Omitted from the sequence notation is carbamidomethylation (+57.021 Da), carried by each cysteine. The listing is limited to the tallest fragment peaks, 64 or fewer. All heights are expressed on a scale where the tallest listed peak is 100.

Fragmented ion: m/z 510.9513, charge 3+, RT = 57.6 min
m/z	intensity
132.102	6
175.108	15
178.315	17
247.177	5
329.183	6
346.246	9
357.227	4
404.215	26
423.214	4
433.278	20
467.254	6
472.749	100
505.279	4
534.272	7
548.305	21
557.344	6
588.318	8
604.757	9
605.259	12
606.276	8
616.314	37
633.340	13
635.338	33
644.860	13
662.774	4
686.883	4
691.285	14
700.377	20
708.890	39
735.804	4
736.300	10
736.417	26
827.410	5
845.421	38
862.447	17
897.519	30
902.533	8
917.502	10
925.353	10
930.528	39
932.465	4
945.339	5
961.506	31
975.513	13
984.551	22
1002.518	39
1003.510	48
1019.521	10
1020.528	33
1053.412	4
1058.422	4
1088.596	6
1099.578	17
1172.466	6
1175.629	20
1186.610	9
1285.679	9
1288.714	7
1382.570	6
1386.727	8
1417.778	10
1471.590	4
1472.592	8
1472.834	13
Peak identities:
y1 +L 132.102
z3 +LQL 357.227
z5 +LS 557.344
z8 +KPD 897.519
z9 +S 984.551
z10 +D 1099.578
z11 +S 1186.610
z12 +V 1285.679
z13 +T 1386.727
b13(2+) 700.377
c2 +KT 247.177
c3 +V 346.246
c4 +S 433.278
c5 +D 548.305
c6 +S 635.338
c9 +KPD 975.513
c10 +L 1088.596
c11 +S 1175.629
c11(2+) 588.318
c12 +L 1288.714
c12(2+) 644.860
c13(2+) +Q 708.890
parent-17(3+) 505.279
SLQ internal 329.183
Leading candidate: KTVSDSKPDLSLQL - 99%
PTMs: none; Formula: C66H115N17O24; Precursor error: +1.3 ppm; Backbone bonds with an ion: 11 of 13; Source protein: Glutaminyl-peptide cyclotransferase (QPCT, Q16769); Neutral mass: 1529.832 Da; Order taken from the database: K7-D9

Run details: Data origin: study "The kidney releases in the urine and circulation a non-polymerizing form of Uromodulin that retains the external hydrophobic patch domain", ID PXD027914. Sample: Homo sapiens. Recorded for this sample: method: Orbitrap Fusion Lumos, chymotrypsin digest, EThcD. Peptides were generated by digestion with chymotrypsin. Fragmentation by EThcD.